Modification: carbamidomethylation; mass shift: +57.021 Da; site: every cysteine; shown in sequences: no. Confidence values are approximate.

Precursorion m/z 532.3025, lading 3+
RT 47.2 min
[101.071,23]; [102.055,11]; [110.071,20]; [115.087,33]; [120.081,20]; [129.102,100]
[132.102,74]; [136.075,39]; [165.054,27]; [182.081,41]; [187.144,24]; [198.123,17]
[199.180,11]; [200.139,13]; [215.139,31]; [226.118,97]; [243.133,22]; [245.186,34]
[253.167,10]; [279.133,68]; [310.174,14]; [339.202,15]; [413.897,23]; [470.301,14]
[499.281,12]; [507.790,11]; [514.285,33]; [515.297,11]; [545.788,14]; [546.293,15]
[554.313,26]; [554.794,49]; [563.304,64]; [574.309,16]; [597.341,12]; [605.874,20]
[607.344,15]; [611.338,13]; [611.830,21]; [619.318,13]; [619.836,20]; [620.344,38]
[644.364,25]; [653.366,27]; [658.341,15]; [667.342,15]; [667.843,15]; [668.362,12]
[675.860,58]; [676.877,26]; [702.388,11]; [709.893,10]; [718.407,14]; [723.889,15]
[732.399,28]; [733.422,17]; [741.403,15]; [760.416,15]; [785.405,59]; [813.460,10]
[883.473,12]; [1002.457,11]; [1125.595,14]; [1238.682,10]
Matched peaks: 132.102 y1 +L, 245.186 y2 +L, 470.301 y4 +PQ, 676.877 y13^2+, 741.403 y14^2+ +E, 243.133 b2 +IE, 813.460 b8, 499.281 b10^2+ +SP, 1125.595 b11 +Q, 563.304 b11^2+, 611.830 b12^2+ +P, 675.860 b13^2+ +Q, 732.399 b14^2+ +L, 554.313 y11-H2O^2+, 668.362 y13-NH3^2+, 667.342 b7-H2O, 883.473 b9-NH3, 554.794 b11-NH3^2+, 723.889 b14-NH3^2+, 215.139 a2, 339.202 int(PQL), 101.071 Imm-Q, 102.055 Imm-E
Rank 1: IEARASGKSPQPQLL
Estimated confidence: 99%
Theoretical neutral mass: 1593.8839 Da | Mass error: +1.1 ppm | Backbone bonds with an ion: 8 of 14 | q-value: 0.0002 | Protein match: Leucine--tRNA ligase, mitochondrial (LARS2, Q15031) | Location: 703-717 | Taxon: Homo sapiens | Observed mass: 1593.886 Da | Residues whose order the peaks leave open: A3-K8, S9-P10

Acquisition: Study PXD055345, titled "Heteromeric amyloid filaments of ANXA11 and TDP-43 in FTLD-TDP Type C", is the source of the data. Species sampled: Homo sapiens. The proteins were cleaved with chymotrypsin. Recorded with HCD fragmentation (instrument: Q Exactive Plus).